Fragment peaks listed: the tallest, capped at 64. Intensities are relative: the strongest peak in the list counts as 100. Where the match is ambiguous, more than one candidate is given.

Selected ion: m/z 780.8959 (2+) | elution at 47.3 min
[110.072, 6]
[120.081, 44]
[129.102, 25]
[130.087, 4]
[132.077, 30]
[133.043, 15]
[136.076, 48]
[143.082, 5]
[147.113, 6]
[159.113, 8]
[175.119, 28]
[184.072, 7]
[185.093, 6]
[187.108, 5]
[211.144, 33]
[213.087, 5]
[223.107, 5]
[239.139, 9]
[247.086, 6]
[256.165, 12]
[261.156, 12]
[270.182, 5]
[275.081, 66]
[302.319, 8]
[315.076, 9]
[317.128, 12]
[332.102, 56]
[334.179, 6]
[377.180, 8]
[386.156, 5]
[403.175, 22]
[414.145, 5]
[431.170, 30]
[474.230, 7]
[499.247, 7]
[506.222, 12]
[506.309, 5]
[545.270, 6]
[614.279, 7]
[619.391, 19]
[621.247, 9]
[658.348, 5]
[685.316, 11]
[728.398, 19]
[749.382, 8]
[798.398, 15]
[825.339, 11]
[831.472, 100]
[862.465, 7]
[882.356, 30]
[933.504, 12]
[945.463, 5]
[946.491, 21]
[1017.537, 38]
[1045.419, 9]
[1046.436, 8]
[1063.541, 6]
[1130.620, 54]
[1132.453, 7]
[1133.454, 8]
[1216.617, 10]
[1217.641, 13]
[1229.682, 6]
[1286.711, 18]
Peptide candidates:
1) NC(+57.02)GVIADPDIFALR (prob. 0.99)
Precursor mass error: +0.4 ppm | Intensity explained: 55% | Backbone bonds with an ion: 9 of 13 | Protein's organism: Giardia duodenalis
Peaks accounted for: 175.119 [y1]; 506.309 [y4]; 619.391 [y5]; 831.472 [y7]; 946.491 [y8]; 1017.537 [y9]; 1130.620 [y10]; 1229.682 [y11]; 1286.711 [y12]; 275.081 [b2]; 332.102 [b3]; 431.170 [b4]; 315.076 [b3-NH3]; 414.145 [b4-NH3]; 247.086 [a2]; 403.175 [a4]; 185.093 [DP-CO internal]; 213.087 [DP internal]; 270.182 [GVI internal]; 317.128 [C(+57.02)GV internal]; 120.081 [Imm-F]; 133.043 [Imm-C(cam)]

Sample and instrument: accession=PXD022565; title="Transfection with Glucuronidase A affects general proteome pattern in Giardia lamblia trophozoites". The sample comes from Giardia duodenalis assemblage B. Conditions of this sample: strain: WBC6; material: trophozoites; genotype: wild type (untransfected); medium: modified TYI-S-33. Proteolytic enzyme: trypsin. Instrument and fragmentation method: Q Exactive HF, HCD.